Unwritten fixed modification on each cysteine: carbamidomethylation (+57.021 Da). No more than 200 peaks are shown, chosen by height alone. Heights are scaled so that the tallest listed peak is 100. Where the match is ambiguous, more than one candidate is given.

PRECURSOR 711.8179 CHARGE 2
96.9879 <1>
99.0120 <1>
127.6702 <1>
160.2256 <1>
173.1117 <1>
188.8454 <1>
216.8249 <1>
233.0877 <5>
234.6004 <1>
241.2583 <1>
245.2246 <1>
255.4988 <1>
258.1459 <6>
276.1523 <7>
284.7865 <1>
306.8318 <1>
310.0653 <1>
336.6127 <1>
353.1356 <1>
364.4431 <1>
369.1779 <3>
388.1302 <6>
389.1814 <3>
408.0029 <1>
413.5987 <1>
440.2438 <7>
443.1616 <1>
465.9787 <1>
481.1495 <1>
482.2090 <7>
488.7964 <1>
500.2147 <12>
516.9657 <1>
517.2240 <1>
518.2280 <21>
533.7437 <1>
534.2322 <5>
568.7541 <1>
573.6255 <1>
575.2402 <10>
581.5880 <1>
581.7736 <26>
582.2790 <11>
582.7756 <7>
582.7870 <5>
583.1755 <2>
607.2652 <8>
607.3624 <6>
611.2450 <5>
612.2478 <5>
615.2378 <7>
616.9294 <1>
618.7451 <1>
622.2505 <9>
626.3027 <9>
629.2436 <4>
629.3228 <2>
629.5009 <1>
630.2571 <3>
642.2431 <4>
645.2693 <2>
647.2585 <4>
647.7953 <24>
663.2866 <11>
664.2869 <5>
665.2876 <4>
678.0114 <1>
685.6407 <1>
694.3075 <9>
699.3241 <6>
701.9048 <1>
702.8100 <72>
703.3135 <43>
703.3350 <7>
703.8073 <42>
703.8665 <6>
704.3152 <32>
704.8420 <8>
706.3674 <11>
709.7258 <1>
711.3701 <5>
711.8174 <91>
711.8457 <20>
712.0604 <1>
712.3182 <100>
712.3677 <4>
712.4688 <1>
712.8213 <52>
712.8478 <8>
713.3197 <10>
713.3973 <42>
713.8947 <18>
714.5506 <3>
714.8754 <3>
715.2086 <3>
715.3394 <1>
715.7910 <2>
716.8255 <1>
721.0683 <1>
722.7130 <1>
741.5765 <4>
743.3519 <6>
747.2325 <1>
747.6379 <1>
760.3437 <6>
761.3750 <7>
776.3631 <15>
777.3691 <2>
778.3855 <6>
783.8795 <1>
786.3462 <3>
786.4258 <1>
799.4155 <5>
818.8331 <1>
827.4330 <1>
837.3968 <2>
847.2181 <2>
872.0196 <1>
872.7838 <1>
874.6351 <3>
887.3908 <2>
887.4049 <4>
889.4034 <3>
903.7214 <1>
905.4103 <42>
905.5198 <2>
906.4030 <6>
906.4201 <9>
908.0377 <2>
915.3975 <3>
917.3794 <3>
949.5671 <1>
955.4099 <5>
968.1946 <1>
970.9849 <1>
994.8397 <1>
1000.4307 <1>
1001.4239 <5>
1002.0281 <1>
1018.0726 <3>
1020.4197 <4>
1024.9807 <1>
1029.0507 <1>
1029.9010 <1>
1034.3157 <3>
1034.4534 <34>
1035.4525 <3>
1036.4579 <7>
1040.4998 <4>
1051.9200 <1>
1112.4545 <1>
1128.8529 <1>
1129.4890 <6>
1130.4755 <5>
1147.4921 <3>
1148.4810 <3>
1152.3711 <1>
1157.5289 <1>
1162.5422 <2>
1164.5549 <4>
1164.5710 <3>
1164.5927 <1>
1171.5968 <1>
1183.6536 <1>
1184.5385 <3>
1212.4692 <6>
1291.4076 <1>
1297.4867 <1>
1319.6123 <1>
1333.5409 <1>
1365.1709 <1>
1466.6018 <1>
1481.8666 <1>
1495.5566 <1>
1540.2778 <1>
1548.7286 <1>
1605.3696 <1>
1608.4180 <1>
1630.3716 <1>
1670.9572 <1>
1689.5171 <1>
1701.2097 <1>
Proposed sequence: EMKEELEEEEK - 99%
Modified residues: none | Elemental formula: C58H95N13O26S | Share of listed intensity explained: 56% | Bonds covered: 7 of 10 | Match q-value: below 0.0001 | Protein: Rhomboid-related protein 2 (RHBDL2, Q9NX52) | Taxon: Homo sapiens | Measured neutral mass: 1421.621 Da | Order not shown by the fragments: E1-M2, E10-K11
Fragment assignments: {"276.1523": "y2", "534.2322": "y4", "663.2866": "y5", "776.3631": "y6", "905.4103": "y7", "1034.4534": "y8", "1162.5422": "y9", "581.7736": "y9++", "389.1814": "b3", "518.2280": "b4", "647.2585": "b5", "760.3437": "b6", "889.4034": "b7", "1147.4921": "b9", "258.1459": "y2-H2O", "645.2693": "y5-H2O", "887.4049": "y7-H2O", "500.2147": "b4-H2O", "1000.4307": "b8-H2O", "1001.4239": "b8-NH3", "1129.4890": "b9-H2O", "1130.4755": "b9-NH3", "630.2571": "b10-NH3++", "702.8100": "precursor-H2O++", "711.8174": "precursor++", "388.1302": "internal EEE", "582.2790": "y9++ isotope", "582.7756": "y9++ 2nd isotope", "664.2869": "y5 isotope", "665.2876": "y5 2nd isotope", "703.3135": "precursor-H2O++ isotope", "712.3182": "precursor++ isotope", "712.8213": "precursor++ 2nd isotope", "713.3197": "precursor++ 3rd isotope", "777.3691": "y6 isotope", "906.4201": "y7 isotope", "1035.4525": "y8 isotope"}

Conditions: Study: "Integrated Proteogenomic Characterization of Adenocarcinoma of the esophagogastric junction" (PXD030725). The material is from Homo sapiens. Experimental condition: material: esophagogastric junction tissue. Proteolytic enzyme: trypsin. Note that the instrument was autoflex.